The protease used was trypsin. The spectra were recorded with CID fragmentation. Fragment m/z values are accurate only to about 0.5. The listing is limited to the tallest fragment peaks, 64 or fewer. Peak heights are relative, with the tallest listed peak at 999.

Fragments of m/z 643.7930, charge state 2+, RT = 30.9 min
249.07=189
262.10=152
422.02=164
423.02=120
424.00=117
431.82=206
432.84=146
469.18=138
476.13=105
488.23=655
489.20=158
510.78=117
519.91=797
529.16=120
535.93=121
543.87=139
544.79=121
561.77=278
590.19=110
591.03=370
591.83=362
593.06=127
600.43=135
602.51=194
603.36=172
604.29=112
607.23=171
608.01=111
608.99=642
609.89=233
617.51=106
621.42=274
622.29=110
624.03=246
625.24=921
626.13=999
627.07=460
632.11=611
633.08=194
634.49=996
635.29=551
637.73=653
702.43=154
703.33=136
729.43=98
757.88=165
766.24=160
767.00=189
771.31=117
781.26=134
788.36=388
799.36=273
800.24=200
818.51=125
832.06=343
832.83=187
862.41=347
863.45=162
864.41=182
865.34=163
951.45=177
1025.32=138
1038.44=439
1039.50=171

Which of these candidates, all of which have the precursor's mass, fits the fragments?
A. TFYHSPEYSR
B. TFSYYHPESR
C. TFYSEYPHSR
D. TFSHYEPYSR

Candidate B.

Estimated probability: 0.99
Labelled peaks: 249.07 b2, 262.10 y2, 488.23 y4, 489.20 y4 M+1, 519.91 y8++, 625.24 y5, 634.49 prec-H2O++, 771.31 y6-NH3 or a6, 781.26 b6-H2O, 788.36 y6, 799.36 b6, 951.45 y7, 1038.44 y8, 1039.50 y8 M+1